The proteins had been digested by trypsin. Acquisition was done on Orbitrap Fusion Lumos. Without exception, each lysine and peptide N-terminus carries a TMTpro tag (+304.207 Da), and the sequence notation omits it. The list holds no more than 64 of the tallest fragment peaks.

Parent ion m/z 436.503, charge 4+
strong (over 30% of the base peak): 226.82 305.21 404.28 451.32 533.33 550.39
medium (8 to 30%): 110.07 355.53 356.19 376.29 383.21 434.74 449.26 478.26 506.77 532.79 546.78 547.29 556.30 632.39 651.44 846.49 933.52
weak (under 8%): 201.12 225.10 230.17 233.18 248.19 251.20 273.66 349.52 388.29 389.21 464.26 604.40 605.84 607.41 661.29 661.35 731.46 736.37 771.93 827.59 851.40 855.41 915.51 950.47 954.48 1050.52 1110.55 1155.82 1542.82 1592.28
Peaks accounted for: none
Match: no reliable match